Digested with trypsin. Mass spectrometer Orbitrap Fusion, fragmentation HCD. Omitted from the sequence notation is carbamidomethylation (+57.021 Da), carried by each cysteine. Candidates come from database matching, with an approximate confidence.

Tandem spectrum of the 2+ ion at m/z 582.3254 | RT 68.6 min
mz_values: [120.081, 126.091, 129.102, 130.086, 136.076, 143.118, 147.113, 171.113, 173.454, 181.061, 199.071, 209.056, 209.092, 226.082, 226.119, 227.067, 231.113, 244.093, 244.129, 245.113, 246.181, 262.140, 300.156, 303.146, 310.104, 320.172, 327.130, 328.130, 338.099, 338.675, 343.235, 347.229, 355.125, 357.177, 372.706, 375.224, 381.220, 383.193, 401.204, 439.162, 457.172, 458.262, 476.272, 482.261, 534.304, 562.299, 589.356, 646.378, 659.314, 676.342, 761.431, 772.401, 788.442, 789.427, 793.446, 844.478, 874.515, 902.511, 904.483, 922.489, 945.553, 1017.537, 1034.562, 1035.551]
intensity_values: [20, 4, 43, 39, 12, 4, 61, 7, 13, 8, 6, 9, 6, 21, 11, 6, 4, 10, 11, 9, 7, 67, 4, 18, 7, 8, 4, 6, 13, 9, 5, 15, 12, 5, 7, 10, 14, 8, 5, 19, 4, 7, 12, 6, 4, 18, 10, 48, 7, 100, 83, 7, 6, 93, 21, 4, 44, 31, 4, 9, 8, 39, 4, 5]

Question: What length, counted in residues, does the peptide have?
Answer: Residue count: 9.

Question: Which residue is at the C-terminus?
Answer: K = lysine.

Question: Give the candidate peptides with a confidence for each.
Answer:
  YRIENLIDK: 99%

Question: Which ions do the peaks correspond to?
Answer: 147.113 [y1]; 262.140 [y2]; 375.224 [y3]; 844.478 [y7]; 320.172 [b2]; 562.299 [b4]; 676.342 [b5]; 338.675 [b5 2+]; 789.427 [b6]; 902.511 [b7]; 1017.537 [b8]; 129.102 [y1-H2O]; 130.086 [y1-NH3]; 244.129 [y2-H2O]; 245.113 [y2-NH3]; 303.146 [b2-NH3]; 659.314 [b5-NH3]; 772.401 [b6-NH3]; 534.304 [a4]; 761.431 [a6]; 874.515 [a7]; 357.177 [IEN internal]; 136.076 [imm(Y)]
Further peaks fit a co-eluting peptide: ENEFGLETVK (2+, m/z 583.29): 244.093 [b2]; 246.181 [y2]; 347.229 [y3]; 476.272 [y4]; 589.356 [y5]; 646.378 [y6]; 793.446 [y7]; 922.489 [y8]